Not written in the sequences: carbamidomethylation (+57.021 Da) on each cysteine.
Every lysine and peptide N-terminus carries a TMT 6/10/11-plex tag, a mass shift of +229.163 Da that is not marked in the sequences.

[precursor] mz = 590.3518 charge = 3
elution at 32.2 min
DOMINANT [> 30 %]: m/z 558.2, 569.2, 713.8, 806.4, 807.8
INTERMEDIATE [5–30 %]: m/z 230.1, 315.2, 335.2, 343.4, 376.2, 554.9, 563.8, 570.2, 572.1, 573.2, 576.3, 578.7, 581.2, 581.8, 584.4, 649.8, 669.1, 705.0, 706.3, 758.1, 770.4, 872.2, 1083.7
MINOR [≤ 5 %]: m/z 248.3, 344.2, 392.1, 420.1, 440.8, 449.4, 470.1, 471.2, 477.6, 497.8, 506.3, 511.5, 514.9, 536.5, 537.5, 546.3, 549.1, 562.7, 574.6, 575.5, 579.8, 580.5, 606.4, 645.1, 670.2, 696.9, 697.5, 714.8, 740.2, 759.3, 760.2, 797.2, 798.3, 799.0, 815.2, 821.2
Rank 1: IQSSIGGPNPGRK
Confidence in the match: firm
Other candidates: -
Mods: only the fixed ones | Backbone bonds with an ion: 8 of 12 | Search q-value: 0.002 | From protein: NHL repeat-containing protein 2 (Nhlrc2, Q8BZW8) | Taxon: Mus musculus | Precursor neutral mass: 1768.034 Da | Order taken from the database: P8-N9, P10-R12
Interpreted peaks: a1 at 315.2, y1 at 376.2, y6 2+ at 449.4, b2 at 471.2, y8 2+ at 506.3, b3 at 558.2, y9 2+ at 562.7, parent-H2O 3+ at 584.4, y10 2+ at 606.4, y11 2+ at 649.8, b12 2+ at 697.5, y12-H2O 2+ at 705.0, y12 2+ at 713.8, b7 at 872.2, b9 at 1083.7

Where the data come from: The sample originates from Mus musculus. Cleavage enzyme: trypsin. The technique used to fragment the peptides was CID. Fragment masses are of low resolution, good to about 0.5 m/z.